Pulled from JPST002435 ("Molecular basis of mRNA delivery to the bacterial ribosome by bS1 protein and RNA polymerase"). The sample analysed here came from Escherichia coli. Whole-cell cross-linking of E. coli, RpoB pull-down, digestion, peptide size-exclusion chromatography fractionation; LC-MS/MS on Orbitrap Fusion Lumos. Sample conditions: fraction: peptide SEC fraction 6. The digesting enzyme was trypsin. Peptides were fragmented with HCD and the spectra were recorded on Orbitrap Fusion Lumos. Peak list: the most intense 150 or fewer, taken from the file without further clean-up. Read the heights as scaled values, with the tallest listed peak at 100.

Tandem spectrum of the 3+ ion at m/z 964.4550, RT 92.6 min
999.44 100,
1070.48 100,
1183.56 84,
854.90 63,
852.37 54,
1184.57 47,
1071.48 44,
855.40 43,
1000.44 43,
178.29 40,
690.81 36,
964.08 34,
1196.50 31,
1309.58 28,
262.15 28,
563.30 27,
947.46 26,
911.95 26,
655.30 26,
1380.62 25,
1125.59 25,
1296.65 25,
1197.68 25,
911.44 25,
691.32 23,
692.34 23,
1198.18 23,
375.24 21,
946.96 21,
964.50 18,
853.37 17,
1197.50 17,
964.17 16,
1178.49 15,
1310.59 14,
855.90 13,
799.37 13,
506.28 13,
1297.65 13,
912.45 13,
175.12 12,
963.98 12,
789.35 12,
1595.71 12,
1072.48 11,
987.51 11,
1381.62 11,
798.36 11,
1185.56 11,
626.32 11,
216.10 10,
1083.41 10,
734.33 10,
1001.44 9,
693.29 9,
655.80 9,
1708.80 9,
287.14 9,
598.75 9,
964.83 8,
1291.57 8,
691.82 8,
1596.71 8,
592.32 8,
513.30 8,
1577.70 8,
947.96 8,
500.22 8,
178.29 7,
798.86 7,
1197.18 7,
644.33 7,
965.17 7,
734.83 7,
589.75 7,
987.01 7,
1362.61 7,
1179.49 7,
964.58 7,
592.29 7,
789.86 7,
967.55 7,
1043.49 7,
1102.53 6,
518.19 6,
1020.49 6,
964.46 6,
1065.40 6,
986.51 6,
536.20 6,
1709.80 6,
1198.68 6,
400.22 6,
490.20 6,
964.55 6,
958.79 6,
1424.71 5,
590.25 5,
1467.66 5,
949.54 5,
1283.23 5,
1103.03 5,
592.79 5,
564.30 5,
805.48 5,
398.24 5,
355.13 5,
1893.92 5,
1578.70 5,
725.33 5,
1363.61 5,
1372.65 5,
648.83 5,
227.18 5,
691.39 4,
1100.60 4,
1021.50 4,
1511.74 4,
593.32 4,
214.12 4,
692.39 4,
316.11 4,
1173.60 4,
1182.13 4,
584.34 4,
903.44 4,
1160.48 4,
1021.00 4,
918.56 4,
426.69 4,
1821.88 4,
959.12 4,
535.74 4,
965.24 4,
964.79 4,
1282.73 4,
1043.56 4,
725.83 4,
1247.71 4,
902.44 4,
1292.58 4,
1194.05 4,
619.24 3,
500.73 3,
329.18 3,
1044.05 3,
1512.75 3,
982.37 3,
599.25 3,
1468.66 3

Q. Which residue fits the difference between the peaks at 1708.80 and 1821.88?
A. The spacing of 113.08 matches leucine or isoleucine (L/I), whose residue mass is 113.08.

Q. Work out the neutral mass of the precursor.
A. Applying (m/z − 1.00728) × 3 yields 2890.343 Da.

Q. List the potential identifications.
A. EGEGYTTDETLLASQILAFC(+57.02)EGMLSR (0.99)

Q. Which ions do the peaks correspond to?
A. y1 at 175.12, internal SQ at 216.10, internal LL at 227.18, y2 at 262.15, internal ASQ at 287.14, b3 at 316.11, internal SQI at 329.18, b4-H2O at 355.13, y3 at 375.24, internal LASQ at 400.22, y7++ at 426.69, y8++ at 500.22, y8++ 13C at 500.73, y4 at 506.28, b5-H2O at 518.19, y9++ at 535.74, b5 at 536.20, y5 at 563.30, y5 13C at 564.30, y10++ at 592.29, y10++ 13C at 592.79, b6-H2O at 619.24, y11++ at 648.83, y6 at 692.34, y7 at 852.37, y7 13C at 853.37, y24+++ at 902.44, parent+++ at 964.46, b9 at 982.37, y8 at 999.44, y8 13C at 1000.44, y8 13C2 at 1001.44, b10-H2O at 1065.40, y9 at 1070.48, y9 13C at 1071.48, y9 13C2 at 1072.48, b10 at 1083.41, b11-H2O at 1178.49, b11-H2O 13C at 1179.49, y10 at 1183.56, y10 13C at 1184.57, y10 13C2 at 1185.56, b11 at 1196.50, b11 13C at 1197.50, b12-H2O at 1291.57, b12-H2O 13C at 1292.58, y11 at 1296.65, y11 13C at 1297.65, b12 at 1309.58, b12 13C at 1310.59, b13-H2O at 1362.61, b13-H2O 13C at 1363.61, y25-H2O++ at 1372.65, b13 at 1380.62, b13 13C at 1381.62, y12 at 1424.71, b14 at 1467.66, b14 13C at 1468.66, y13 at 1511.74, y13 13C at 1512.75, b15-H2O at 1577.70, b15-H2O 13C at 1578.70, b15 at 1595.71, b15 13C at 1596.71, b16 at 1708.80, b16 13C at 1709.80, b17 at 1821.88